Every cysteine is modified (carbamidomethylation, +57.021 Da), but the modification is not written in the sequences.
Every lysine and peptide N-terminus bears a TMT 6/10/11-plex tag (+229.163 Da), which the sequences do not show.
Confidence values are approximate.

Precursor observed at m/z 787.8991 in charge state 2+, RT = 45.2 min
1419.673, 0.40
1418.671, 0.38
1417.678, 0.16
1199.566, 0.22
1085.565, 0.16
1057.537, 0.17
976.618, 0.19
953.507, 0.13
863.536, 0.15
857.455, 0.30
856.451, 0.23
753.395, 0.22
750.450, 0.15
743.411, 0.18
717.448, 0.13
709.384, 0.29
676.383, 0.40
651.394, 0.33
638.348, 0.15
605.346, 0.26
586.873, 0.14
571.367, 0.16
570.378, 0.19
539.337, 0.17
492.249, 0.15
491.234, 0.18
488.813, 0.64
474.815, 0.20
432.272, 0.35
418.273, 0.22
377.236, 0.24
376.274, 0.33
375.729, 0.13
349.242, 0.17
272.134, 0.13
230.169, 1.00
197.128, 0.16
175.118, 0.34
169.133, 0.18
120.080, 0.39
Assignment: FFNAFVEAMNR, probability 0.99
Modified residues: only the fixed ones
Chemical formula: C70[13C]4H108N17[15N]O18S
Calculated monoisotopic mass: 1573.7914 Da
Explained intensity: 31%
Cleavages seen: 6 of 10
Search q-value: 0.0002
Neutral mass: 1573.784 Da
Residues whose order the peaks leave open: F2-N3, V6-E7, A8-N10
Annotation:
120.080  Imm-F
175.118  y1
230.169  tag ion
272.134  y2-NH3
349.242  a1
377.236  b1
491.234  y4
638.348  b3
709.384  b4
856.451  b5

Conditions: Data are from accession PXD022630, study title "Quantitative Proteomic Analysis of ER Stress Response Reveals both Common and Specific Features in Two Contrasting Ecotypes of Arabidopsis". Organism(s): Arabidopsis thaliana. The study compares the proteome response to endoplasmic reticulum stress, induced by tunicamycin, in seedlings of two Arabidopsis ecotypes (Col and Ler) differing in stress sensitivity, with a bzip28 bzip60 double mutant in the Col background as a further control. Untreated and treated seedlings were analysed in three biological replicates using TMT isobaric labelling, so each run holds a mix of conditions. Conditions of this sample: material: whole seedlings. The proteins were cleaved with trypsin. For these measurements the instrument was Q Exactive and fragmentation was done by HCD.